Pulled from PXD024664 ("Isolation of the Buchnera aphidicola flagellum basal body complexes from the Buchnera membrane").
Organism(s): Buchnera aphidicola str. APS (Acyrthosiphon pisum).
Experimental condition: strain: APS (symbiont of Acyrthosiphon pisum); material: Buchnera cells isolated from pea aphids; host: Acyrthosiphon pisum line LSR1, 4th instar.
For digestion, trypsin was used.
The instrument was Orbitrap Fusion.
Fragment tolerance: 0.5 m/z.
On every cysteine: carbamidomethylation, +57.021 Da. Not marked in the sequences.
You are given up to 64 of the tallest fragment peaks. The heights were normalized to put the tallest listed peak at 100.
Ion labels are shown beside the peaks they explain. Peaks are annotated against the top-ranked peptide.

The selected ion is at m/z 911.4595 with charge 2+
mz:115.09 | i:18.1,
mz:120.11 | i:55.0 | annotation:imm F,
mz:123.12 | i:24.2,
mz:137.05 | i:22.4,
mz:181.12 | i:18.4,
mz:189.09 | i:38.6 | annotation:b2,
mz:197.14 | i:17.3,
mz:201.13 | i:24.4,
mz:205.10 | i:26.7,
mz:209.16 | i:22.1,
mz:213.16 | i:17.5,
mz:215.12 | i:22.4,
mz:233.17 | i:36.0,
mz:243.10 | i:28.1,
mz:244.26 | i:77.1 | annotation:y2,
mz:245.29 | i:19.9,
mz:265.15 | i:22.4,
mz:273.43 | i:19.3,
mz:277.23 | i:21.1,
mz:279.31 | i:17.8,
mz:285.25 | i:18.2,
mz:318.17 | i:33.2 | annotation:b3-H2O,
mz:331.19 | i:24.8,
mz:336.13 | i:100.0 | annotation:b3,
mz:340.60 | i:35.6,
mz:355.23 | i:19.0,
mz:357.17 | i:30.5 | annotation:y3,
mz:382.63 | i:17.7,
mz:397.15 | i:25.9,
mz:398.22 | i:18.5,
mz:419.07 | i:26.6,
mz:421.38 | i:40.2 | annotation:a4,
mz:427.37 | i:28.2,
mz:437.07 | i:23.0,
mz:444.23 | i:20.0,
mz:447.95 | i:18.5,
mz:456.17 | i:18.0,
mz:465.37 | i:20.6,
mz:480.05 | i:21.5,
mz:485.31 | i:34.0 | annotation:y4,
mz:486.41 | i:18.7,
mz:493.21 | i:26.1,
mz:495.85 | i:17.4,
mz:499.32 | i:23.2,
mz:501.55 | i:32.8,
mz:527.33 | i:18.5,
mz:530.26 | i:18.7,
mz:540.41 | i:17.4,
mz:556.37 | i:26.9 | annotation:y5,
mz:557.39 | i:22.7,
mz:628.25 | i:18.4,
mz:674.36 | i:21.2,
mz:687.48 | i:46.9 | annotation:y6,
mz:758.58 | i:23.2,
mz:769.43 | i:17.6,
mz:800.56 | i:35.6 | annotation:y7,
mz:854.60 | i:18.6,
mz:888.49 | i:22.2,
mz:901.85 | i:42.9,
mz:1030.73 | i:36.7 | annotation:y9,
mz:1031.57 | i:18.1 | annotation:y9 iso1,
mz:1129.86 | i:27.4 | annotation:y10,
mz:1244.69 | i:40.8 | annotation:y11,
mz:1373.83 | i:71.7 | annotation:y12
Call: MGFIEDVETIMAQIPK
Chance of being right: 99%
PTMs: none; Molecular formula: C81H132N18O25S2; Precursor mass error: -0.4 ppm; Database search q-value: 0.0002; Neutral mass: 1820.904 Da; Order not fixed by the main ion series: M1-G2, E8-T9, P15-K16